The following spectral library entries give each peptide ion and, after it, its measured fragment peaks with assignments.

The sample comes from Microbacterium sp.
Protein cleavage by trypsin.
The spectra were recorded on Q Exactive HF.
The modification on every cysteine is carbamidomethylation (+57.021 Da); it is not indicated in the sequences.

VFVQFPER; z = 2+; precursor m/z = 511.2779
    72.08(737) = immonium V
    86.10(205)
    120.08(758) = immonium F
    129.10(111)
    175.12(424) = y1
    212.95(150)
    212.97(119)
    219.15(999) = a2
    247.15(677) = b2
    401.21(167) = y3
    486.98(121)
    548.29(439) = y4
    628.55(123)
    676.35(459) = y5
    775.41(706) = y6
    911.84(122)
Assignment confidence: 99%

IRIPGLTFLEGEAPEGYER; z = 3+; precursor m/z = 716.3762
    175.12(130) = y1
    187.07(93) = internal EG
    253.17(97) = b2-NH3
    375.68(212) = y6(2+)
    383.28(75) = b3
    399.23(69)
    524.25(386) = y4
    650.44(92) = b6
    653.29(77) = y5
    733.47(270) = b7-H2O
    750.34(999) = y6
    751.48(193) = b7
    821.37(394) = y7
    871.57(80)
    898.55(561) = b8
    1007.45(560) = y9
    1011.64(105) = b9
    1136.49(300) = y10
    1141.68(77)
    1198.68(86)
Assignment confidence: 99%